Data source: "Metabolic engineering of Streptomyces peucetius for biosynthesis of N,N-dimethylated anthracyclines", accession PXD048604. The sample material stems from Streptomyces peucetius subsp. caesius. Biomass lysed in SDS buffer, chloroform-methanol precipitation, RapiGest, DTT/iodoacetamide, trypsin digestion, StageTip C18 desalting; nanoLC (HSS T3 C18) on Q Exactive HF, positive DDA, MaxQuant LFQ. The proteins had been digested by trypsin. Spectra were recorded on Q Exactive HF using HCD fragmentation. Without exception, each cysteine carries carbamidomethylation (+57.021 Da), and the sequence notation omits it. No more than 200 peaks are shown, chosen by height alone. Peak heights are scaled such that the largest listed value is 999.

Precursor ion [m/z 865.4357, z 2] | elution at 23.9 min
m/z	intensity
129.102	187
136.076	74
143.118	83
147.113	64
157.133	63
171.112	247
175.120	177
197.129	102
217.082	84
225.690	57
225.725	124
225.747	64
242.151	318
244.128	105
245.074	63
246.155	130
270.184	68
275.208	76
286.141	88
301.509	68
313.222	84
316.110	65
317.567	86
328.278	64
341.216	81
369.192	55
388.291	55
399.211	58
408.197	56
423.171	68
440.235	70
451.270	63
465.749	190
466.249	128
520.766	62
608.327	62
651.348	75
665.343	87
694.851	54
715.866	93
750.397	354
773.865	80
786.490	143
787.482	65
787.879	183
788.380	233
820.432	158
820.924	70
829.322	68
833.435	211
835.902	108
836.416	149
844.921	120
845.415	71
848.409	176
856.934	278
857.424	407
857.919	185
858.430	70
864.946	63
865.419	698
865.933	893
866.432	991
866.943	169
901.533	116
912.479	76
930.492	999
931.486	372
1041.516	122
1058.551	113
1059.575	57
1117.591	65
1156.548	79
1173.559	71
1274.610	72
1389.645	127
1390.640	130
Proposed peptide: VAAVDTDQPPAGPAAHGR (0.99)
PTMs: none | Share of listed intensity explained: 33% | Cleavages seen: 13 of 17 | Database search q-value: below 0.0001 | Source protein: Molybdopterin-dependent oxidoreductase (OGH68_13400, A0ABY6IHM3) | Precursor neutral mass: 1728.857 Da | Residues whose order the peaks leave open: V1-A2, P10-A11, P13-A14, H16-G17
Explained peaks: a(2) at 143.12, b(2) at 171.11, y(1) at 175.12, DT internal at 217.08, b(3) at 242.15, AVD internal at 286.14, a(4) at 313.22, b(4) at 341.22, y(3) at 369.19, y(4) at 440.24, y(10) 2+ at 465.75, y(10) 2+ isotope at 466.25, y(6) at 608.33, y(7) at 665.34, y(9) at 833.44, parent-NH3 2+ at 856.93, y(10) at 930.49, y(11)-NH3 at 1041.52, y(11) at 1058.55, y(12)-NH3 at 1156.55, y(12) at 1173.56, y(13) at 1274.61, y(14) at 1389.65, y(14) isotope at 1390.64